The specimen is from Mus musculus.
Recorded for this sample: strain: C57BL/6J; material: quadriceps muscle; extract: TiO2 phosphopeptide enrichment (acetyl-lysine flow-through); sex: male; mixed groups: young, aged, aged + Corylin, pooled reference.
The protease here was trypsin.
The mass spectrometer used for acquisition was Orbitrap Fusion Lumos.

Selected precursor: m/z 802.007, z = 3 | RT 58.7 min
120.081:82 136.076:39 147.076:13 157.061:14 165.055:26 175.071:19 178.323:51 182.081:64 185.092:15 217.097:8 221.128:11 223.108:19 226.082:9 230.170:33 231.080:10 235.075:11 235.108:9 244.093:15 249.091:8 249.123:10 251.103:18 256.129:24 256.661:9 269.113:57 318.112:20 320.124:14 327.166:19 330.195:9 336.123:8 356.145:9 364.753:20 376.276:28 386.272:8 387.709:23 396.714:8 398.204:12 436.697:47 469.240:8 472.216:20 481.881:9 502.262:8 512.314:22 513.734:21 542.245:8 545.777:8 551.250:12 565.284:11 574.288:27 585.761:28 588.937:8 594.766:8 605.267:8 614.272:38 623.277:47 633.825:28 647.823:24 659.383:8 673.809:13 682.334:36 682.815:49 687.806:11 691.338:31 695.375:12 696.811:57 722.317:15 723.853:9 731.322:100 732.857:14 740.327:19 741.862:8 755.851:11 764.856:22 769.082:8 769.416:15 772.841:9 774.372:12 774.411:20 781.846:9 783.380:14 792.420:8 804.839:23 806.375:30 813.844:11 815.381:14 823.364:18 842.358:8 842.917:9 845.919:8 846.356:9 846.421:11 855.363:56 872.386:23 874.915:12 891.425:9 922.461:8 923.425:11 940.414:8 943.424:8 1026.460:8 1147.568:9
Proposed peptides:
#1 (tmt)-RGS(ph)FDATGSGFSM(ox)TFSSSSY (prob. 0.99)
PTMs: a TMT 6/10/11-plex tag on the N-terminus, phosphorylation on S3 and oxidation on M13; Elemental formula: C97[13C]4H148N24[15N]O39PS; Calculated monoisotopic mass: 2402.9929 Da; Intensity explained: 63%; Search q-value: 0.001; Protein match: Plectin (Plec, Q9QXS1); Position in protein: 4647-4666; Species: Mus musculus; Neutral mass: 2402.999 Da; Peptide ends: one end was not made by the enzyme
Assigned peaks:
- F immonium, 120.081
- Y immonium, 136.076
- internal-SS-CO, 147.076
- internal-SS-H2O, 157.061
- internal-SS, 175.071
- y1, 182.081
- internal-FS-H2O, 217.097
- internal-TF-CO, 221.128
- intact tag, 230.170
- internal-M(ox)T-H2O, 231.080
- internal-SM(ox), 235.075
- internal-FS, 235.108
- internal-M(ox)T, 249.091
- internal-TF, 249.123
- y2-H2O, 251.103
- b3-H3PO4^2, 256.661
- y2, 269.113
- internal-SM(ox)T-H2O, 318.112
- b4-H3PO4^2, 330.195
- internal-SM(ox)T, 336.123
- y3, 356.145
- b1, 386.272
- b5-H3PO4^2, 387.709
- b5^2, 436.697
- b6^2, 472.216
- b8-H3PO4^2, 502.262
- b3-H3PO4, 512.314
- b7-H2O^2, 513.734
- b8-H2O^2, 542.245
- b9-H3PO4^2, 545.777
- b8^2, 551.250
- b10-H3PO4^2, 574.288
- b9-H2O^2, 585.761
- b9^2, 594.766
- b10-H2O^2, 614.272
- b10^2, 623.277
- b11-H3PO4^2, 647.823
- b4-H3PO4, 659.383
- b11-H2O^2, 687.806
- b12-H3PO4^2, 691.338
- b11^2, 696.811
- b12-H2O^2, 731.322
- b12^2, 740.327
- b13-H3PO4^2, 764.856
- b5-H3PO4, 774.411
- b13-H2O^2, 804.839
- b13^2, 813.844
- b14-H3PO4^2, 815.381
- b5-NH3, 855.363
- b5, 872.386
- b6, 943.424
- b7-H2O, 1026.460
- b10-H3PO4, 1147.568